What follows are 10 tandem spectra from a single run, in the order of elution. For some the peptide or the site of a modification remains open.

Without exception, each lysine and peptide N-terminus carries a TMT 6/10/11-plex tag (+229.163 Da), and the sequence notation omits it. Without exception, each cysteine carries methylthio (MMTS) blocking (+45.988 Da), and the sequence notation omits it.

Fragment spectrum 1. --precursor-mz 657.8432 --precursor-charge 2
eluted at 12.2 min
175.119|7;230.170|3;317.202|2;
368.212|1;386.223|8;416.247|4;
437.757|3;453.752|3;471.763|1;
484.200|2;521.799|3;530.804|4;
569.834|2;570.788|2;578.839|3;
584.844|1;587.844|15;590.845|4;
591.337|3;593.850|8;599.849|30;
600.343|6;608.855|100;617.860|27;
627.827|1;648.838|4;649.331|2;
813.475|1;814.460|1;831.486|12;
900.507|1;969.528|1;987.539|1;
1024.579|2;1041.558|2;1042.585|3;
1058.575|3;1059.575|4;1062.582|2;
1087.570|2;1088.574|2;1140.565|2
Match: SS[Phospho]PSKDR - 90%
Molecular formula: C46[13C]8H94N13[15N]2O20P | Precursor mass error: -2.1 ppm | Intensity explained: 54% | Bond coverage: 3 of 6 | Species: Mus musculus | Order not shown by the fragments: P3-D6
Peak annotations: 175.119 [y1], 230.170 [cleaved tag], 317.202 [b1], 386.223 [b2-H3PO4], 416.247 [y5++], 484.200 [b2], 521.799 [b6-H3PO4++], 570.788 [b6++], 608.855 [precursor-H3PO4++], 648.838 [precursor-H2O++], 649.331 [precursor-NH3++], 813.475 [y5-H2O], 814.460 [y5-NH3], 831.486 [y5], 900.507 [y6-H3PO4], 1042.585 [b6-H3PO4], 1140.565 [b6]

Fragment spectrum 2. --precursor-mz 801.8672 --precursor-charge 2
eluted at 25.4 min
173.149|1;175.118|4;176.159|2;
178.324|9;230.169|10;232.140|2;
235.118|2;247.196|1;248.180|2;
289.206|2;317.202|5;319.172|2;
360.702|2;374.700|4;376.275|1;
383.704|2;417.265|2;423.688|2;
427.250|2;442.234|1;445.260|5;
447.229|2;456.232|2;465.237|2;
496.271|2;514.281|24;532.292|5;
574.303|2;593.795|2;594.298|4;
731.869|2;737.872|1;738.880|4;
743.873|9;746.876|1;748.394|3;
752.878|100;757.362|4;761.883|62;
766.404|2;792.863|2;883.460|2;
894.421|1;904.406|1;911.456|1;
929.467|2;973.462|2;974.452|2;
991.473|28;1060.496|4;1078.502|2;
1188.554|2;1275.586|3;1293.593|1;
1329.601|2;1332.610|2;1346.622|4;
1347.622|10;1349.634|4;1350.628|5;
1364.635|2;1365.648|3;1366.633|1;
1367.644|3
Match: SQS[Phospho]PHYFQSGR - 99%
Molecular formula: C64[13C]4H101N19[15N]O23P | Precursor mass error: +0.5 ppm | Intensity explained: 58% | Bond coverage: 10 of 10 | Species: Mus musculus | Order not shown by the fragments: none
Peak annotations: 175.118 [y1], 230.169 [cleaved tag], 232.140 [y2], 235.118 [int(PH)], 289.206 [a1], 317.202 [b1], 319.172 [y3], 374.700 [b5-H3PO4++], 417.265 [a2], 423.688 [b5++], 427.250 [b2-H2O], 445.260 [b2], 447.229 [y4], 456.232 [b6-H3PO4++], 514.281 [b3-H3PO4], 593.795 [b8-H3PO4++], 594.298 [y5], 748.394 [b5-H3PO4], 752.878 [precursor-H3PO4++], 757.362 [y6], 792.863 [precursor-H2O++], 894.421 [y7], 911.456 [b6-H3PO4], 973.462 [y8-H2O], 974.452 [y8-NH3], 991.473 [y8], 1060.496 [y9-H3PO4], 1188.554 [y10-H3PO4]

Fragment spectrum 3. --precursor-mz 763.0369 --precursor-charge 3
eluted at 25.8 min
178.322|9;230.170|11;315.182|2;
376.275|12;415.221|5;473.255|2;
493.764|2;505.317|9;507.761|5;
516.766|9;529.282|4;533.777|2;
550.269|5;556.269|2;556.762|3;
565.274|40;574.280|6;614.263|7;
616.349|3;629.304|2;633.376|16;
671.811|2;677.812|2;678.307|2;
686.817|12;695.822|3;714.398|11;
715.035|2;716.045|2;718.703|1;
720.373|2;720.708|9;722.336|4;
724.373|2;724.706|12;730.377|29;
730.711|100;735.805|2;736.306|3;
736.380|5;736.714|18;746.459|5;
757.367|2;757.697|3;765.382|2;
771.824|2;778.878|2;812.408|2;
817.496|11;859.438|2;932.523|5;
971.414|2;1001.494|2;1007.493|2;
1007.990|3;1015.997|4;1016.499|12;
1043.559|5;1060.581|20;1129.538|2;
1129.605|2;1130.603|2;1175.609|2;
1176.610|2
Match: S[Phospho]SSRAEANDQDAIQEK - 60% / SS[Phospho]SRAEANDQDAIQEK - 20% / SSS[Phospho]RAEANDQDAIQEK - 20%
Species: Mus musculus
Peak annotations for the first candidate: 230.170 [cleaved tag], 315.182 [b4-H3PO4++], 376.275 [y1], 415.221 [b6-H3PO4++], 473.255 [b3-H3PO4], 505.317 [y2], 507.761 [b8-H3PO4++], 565.274 [b9-H3PO4++], 614.263 [b9++], 616.349 [y3-NH3], 629.304 [b10-H3PO4++], 633.376 [y3], 686.817 [b11-H3PO4++], 722.336 [b12-H3PO4++], 730.377 [precursor-H3PO4+++], 735.805 [b11++], 736.306 [b11++ 13C], 746.459 [y4], 757.367 [precursor-NH3+++], 757.697 [precursor-NH3+++ 13C], 778.878 [b13-H3PO4++], 817.496 [y5], 932.523 [y6], 1043.559 [y7-NH3], 1060.581 [y7], 1129.538 [b9-H3PO4], 1175.609 [y8], 1176.610 [y8 13C]

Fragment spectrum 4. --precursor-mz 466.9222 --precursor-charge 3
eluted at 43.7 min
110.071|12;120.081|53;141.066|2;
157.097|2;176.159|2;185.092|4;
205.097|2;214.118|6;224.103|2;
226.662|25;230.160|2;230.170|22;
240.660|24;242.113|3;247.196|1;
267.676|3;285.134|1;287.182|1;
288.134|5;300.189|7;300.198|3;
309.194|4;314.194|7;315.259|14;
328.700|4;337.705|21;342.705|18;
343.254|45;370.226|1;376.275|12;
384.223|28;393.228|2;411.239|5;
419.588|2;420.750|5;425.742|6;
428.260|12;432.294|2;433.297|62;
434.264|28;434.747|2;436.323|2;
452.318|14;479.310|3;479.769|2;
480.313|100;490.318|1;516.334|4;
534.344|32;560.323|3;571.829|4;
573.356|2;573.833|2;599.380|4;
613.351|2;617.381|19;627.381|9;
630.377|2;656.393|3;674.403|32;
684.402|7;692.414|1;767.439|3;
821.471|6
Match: IHFGT[Phospho]TGK - 95%
Molecular formula: C55[13C]8H102N13[15N]2O18P | Precursor mass error: -1.9 ppm | Intensity explained: 83% | Bond coverage: 7 of 7 | Order not shown by the fragments: none
Peak annotations: 110.071 [H immonium], 120.081 [F immonium], 205.097 [int(FG)], 230.170 [cleaved tag], 240.660 [b2++], 267.676 [y3++], 285.134 [int(HF)], 309.194 [y4-H3PO4++], 314.194 [b3++], 315.259 [a1], 337.705 [y5-H3PO4++], 342.705 [b4++], 343.254 [b1], 376.275 [y1], 384.223 [b5-H3PO4++], 411.239 [y6-H3PO4++], 433.297 [y2], 434.264 [precursor-H3PO4+++], 434.747 [b6-H3PO4++], 452.318 [a2], 479.769 [y7-H3PO4++], 480.313 [b2], 516.334 [y3-H2O], 534.344 [y3], 599.380 [a3], 617.381 [y4-H3PO4], 627.381 [b3], 674.403 [y5-H3PO4], 684.402 [b4], 767.439 [b5-H3PO4], 821.471 [y6-H3PO4]

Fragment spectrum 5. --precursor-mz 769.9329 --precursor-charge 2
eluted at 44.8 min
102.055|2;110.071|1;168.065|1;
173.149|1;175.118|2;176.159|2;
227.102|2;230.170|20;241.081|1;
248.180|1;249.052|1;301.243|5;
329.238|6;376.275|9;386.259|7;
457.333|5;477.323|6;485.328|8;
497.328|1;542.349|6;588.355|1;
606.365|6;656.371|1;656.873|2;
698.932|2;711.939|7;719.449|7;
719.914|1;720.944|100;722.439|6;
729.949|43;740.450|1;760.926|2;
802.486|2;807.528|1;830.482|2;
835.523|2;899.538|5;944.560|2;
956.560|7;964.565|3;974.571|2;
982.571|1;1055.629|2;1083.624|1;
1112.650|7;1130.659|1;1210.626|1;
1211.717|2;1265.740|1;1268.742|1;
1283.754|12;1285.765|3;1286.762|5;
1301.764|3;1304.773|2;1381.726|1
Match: VGVGPT[Phospho]IETK - 99%
Molecular formula: C60[13C]8H118N13[15N]2O22P | Precursor mass error: -0.7 ppm | Intensity explained: 67% | Bond coverage: 8 of 9 | Species: Mus musculus | Order not shown by the fragments: P5-T6
Peak annotations: 102.055 [E immonium], 230.170 [cleaved tag], 301.243 [a1], 329.238 [b1], 376.275 [y1], 386.259 [b2], 457.333 [a3], 477.323 [y2], 485.328 [b3], 542.349 [b4], 588.355 [y3-H2O], 606.365 [y3], 719.449 [y4], 720.944 [precursor-H3PO4++], 722.439 [b6-H3PO4], 760.926 [precursor-H2O++], 802.486 [y5-H3PO4], 835.523 [b7-H3PO4], 899.538 [y6-H3PO4], 956.560 [y7-H3PO4], 964.565 [b8-H3PO4], 1055.629 [y8-H3PO4], 1112.650 [y9-H3PO4], 1210.626 [y9]

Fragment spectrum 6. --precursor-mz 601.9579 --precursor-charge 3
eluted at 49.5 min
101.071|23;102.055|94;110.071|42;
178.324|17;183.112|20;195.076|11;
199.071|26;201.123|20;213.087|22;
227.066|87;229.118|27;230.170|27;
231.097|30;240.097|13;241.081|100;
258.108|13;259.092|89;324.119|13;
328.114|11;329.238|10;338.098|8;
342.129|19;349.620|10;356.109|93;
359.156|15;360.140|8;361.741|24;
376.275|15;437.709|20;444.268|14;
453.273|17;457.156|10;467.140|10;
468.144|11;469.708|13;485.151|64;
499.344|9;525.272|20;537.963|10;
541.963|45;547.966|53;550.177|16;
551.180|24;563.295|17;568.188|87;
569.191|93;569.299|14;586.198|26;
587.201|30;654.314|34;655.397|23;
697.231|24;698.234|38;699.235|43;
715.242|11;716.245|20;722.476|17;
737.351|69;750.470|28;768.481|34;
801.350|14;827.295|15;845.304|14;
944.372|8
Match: VLGS[Phospho]SIHM[Oxidation]ECK - 45% / VLGSS[Phospho]IHM[Oxidation]ECK - 45%
Species: Mus musculus
Peak annotations for the first candidate: 102.055 [E immonium], 110.071 [H immonium], 230.170 [cleaved tag], 329.238 [b1], 376.275 [y1], 437.709 [y5-CH4SO++], 453.273 [b7-H3PO4++], 469.708 [y5++], 499.344 [b3], 525.272 [y2], 569.299 [precursor-H3PO4+++], 654.314 [y3], 655.397 [b5-H3PO4], 737.351 [y4-CH4SO], 768.481 [b6-H3PO4], 801.350 [y4]

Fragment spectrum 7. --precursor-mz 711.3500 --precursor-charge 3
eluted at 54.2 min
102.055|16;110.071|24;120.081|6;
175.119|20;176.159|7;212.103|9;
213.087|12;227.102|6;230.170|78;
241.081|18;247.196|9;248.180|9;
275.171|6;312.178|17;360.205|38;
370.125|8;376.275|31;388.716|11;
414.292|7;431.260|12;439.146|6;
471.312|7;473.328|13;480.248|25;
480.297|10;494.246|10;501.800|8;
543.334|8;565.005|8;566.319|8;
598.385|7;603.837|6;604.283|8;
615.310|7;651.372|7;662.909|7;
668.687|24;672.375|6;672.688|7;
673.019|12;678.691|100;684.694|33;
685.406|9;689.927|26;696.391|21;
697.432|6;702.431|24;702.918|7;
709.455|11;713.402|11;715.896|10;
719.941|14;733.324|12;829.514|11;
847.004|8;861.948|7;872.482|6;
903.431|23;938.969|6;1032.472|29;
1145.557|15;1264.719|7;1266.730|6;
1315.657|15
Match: YRST[Phospho]GLIEGLEYEHR - 80% / YRS[Phospho]TGLIEGLEYEHR - 20%
Species: Mus musculus
Peak annotations for the first candidate: 102.055 [E immonium], 110.071 [H immonium], 175.119 [y1], 230.170 [cleaved tag], 275.171 [b2++], 312.178 [y2], 360.205 [b4-H3PO4++], 388.716 [b5-H3PO4++], 494.246 [b6++], 501.800 [b7-H3PO4++], 566.319 [b8-H3PO4++], 604.283 [y4], 615.310 [b8++], 651.372 [b10-H3PO4++], 678.691 [precursor-H3PO4+++], 715.896 [b11-H3PO4++], 733.324 [y5], 861.948 [b13-H3PO4++], 903.431 [y7], 1032.472 [y8], 1145.557 [y9], 1315.657 [y11]

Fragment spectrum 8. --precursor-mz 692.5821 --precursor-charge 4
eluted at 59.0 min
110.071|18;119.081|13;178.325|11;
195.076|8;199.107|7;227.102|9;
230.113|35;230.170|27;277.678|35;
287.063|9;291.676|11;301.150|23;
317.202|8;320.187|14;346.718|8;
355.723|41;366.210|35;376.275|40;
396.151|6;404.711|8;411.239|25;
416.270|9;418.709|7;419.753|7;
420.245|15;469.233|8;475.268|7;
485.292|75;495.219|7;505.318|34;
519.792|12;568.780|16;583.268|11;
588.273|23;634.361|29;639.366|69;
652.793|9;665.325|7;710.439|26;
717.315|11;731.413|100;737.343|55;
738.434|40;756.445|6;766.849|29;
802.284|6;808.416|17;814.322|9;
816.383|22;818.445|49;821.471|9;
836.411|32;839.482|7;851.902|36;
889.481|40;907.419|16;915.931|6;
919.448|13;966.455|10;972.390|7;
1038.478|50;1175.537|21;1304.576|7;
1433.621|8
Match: SVS[Phospho]PGVTQAVVEEHCASPEEK - 99%
Molecular formula: C108[13C]8H190N27[15N]2O42PS2 | Precursor mass error: -0.7 ppm | Intensity explained: 77% | Bond coverage: 19 of 20 | Species: Mus musculus | Order not shown by the fragments: P4-G5
Peak annotations: 110.071 [H immonium], 199.107 [int(PE-CO)], 227.102 [int(PE)], 230.113 [int(TQ)], 230.170 [cleaved tag], 287.063 [int(HC)], 301.150 [int(TQA)], 317.202 [b1], 366.210 [y4++], 376.275 [y1], 396.151 [int(EEH)], 416.270 [b2], 485.292 [b3-H3PO4], 495.219 [int(VEEH)], 505.318 [y2], 583.268 [b3], 588.273 [y8++], 634.361 [y3], 639.366 [b5-H3PO4], 652.793 [y9++], 717.315 [y10++], 731.413 [y4], 737.343 [b5], 738.434 [b6-H3PO4], 766.849 [y11++], 808.416 [a6], 816.383 [y12++], 818.445 [y5], 836.411 [b6], 839.482 [b7-H3PO4], 851.902 [y13++], 889.481 [y6], 907.419 [y14-NH3++], 915.931 [y14++], 919.448 [b7-H2O], 966.455 [y15++], 1038.478 [y7], 1175.537 [y8], 1304.576 [y9], 1433.621 [y10]

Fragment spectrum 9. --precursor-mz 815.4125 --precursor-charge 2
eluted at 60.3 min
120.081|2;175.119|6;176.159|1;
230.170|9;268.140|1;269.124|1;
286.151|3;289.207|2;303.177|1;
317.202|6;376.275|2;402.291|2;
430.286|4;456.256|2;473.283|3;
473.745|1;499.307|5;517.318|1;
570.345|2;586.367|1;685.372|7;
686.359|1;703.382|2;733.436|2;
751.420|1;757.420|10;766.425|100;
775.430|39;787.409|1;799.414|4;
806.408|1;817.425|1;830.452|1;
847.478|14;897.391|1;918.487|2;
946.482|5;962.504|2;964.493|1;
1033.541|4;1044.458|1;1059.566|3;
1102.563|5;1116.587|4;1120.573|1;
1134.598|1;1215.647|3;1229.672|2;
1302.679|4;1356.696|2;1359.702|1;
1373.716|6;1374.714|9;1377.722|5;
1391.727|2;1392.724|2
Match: SLS[Phospho]ADNFIGIQR - 99%
Molecular formula: C65[13C]4H114N18[15N]O24P | Precursor mass error: -1.3 ppm | Intensity explained: 68% | Bond coverage: 10 of 11 | Species: Mus musculus | Order not shown by the fragments: G9-I10
Peak annotations: 120.081 [F immonium], 175.119 [y1], 230.170 [cleaved tag], 286.151 [y2-NH3], 289.207 [a1], 303.177 [y2], 317.202 [b1], 402.291 [a2], 430.286 [b2], 456.256 [y4-NH3], 473.283 [y4], 499.307 [b3-H3PO4], 570.345 [b4-H3PO4], 586.367 [y5], 685.372 [b5-H3PO4], 733.436 [y6], 766.425 [precursor-H3PO4++], 799.414 [b6-H3PO4], 806.408 [precursor-H2O++], 830.452 [y7-NH3], 847.478 [y7], 897.391 [b6], 946.482 [b7-H3PO4], 962.504 [y8], 1033.541 [y9], 1044.458 [b7], 1059.566 [b8-H3PO4], 1102.563 [y10-H3PO4], 1116.587 [b9-H3PO4], 1215.647 [y11-H3PO4], 1229.672 [b10-H3PO4]

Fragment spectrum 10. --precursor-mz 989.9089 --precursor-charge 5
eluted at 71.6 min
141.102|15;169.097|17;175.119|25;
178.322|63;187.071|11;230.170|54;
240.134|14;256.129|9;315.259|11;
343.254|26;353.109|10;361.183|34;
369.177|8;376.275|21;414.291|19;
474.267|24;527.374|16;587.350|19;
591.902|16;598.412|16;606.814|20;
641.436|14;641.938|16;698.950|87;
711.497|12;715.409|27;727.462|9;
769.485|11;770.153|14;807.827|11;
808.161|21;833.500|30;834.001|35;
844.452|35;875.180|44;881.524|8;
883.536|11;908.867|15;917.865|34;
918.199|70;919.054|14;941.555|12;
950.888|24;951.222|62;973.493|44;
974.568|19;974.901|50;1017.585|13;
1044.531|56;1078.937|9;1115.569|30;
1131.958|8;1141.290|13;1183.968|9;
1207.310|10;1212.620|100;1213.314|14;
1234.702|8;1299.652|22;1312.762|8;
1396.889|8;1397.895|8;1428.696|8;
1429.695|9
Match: IALALNKVDGPDVALKDSDQVAQS[Phospho]DGEESPAAEEQLLGER - 50% / IALALNKVDGPDVALKDS[Phospho]DQVAQSDGEESPAAEEQLLGER - 45%
Species: Mus musculus
Peak annotations for the first candidate: 141.102 [int(PA-CO)], 169.097 [int(PA)], 175.119 [y1], 187.071 [int(GE)], 230.170 [cleaved tag], 240.134 [int(PAA)], 256.129 [int(SPA)], 315.259 [a1], 343.254 [b1], 361.183 [y3], 369.177 [int(VDGP)], 414.291 [b2], 474.267 [y4], 527.374 [b3], 587.350 [y5], 591.902 [b7++], 598.412 [b4], 606.814 [y11++], 641.436 [b8++], 641.938 [b8++ 13C], 698.950 [b9++], 711.497 [b5], 715.409 [y6], 727.462 [b10++], 769.485 [b16+++], 807.827 [b17+++], 808.161 [b17+++ 13C], 833.500 [b12++], 834.001 [b12++ 13C], 844.452 [y7], 875.180 [b19+++], 917.865 [b20+++], 918.199 [b20+++ 13C], 950.888 [b21+++], 951.222 [b21+++ 13C], 973.493 [y8], 974.568 [b22+++], 974.901 [b22+++ 13C], 1044.531 [y9], 1115.569 [y10], 1212.620 [y11], 1299.652 [y12], 1396.889 [b9], 1397.895 [b9 13C], 1428.696 [y13], 1429.695 [y13 13C]

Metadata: The sample is from Mus musculus. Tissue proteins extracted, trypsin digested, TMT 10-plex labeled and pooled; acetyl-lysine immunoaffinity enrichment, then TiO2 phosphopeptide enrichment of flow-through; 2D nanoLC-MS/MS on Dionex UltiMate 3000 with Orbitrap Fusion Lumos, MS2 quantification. Proteolysis: trypsin. Measured on Orbitrap Fusion Lumos.